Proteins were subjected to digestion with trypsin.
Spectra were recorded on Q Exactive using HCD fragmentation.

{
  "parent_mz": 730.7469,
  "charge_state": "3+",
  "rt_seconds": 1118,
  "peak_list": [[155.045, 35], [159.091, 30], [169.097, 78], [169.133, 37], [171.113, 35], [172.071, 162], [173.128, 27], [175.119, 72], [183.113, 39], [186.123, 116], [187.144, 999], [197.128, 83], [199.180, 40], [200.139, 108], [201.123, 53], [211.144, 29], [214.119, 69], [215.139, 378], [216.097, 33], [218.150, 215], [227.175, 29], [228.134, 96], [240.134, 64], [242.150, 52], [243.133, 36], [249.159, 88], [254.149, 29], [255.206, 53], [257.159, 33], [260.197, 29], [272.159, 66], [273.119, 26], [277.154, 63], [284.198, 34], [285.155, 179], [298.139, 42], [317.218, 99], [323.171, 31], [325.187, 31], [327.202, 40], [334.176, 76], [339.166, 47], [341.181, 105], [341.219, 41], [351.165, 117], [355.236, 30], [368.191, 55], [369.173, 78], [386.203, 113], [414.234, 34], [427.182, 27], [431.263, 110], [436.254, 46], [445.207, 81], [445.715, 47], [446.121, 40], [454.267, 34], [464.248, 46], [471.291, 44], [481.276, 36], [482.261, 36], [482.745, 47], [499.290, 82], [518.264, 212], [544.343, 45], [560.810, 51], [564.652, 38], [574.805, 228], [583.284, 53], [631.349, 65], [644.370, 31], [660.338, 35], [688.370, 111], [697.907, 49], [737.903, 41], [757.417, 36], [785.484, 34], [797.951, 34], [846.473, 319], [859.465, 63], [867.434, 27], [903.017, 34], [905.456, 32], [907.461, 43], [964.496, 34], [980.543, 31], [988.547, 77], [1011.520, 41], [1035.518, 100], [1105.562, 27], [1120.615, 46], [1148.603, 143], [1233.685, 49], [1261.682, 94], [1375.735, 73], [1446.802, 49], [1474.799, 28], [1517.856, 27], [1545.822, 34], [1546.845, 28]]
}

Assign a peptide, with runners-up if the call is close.
#1 TLGNLPAEERPQVGALINVAK: 0.99

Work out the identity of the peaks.
169.10 → PA internal
171.11 → LG internal
172.07 → GN internal
186.12 → NV-CO internal
187.14 → a(2)
197.13 → b(2)-H2O
199.18 → LI-CO internal
200.14 → y(2)-H2O
201.12 → y(2)-NH3
211.14 → LP internal
214.12 → NV internal
215.14 → b(2)
218.15 → y(2)
227.18 → LI internal
228.13 → NL internal
242.15 → GAL internal
254.15 → b(3)-H2O
272.16 → b(3)
285.16 → LGN internal
298.14 → PAE internal
317.22 → y(3)
325.19 → NLP internal
327.20 → INV internal
341.22 → LIN internal
355.24 → GALI internal
368.19 → b(4)-H2O
369.17 → b(4)-NH3
386.20 → b(4)
414.23 → y(4)-NH3
427.18 → PAEE internal
431.26 → y(4)
471.29 → a(5)
481.28 → b(5)-H2O
482.26 → b(5)-NH3
499.29 → b(5)
544.34 → y(5)
583.28 → PAEER internal
697.91 → y(13)(2+)
785.48 → y(8)
797.95 → y(15)(2+)
846.47 → y(16)(2+)
903.02 → y(17)(2+)
907.46 → b(9)-H2O
988.55 → y(19)(2+)

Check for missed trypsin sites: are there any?
None present.

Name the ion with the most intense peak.
Peak m/z 187.144 -> a(2): the first 2 residues (TL), charge 1+, minus CO.

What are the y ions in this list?
y2, y3, y4, y5, y8, y13, y15, y16, y17 and y19.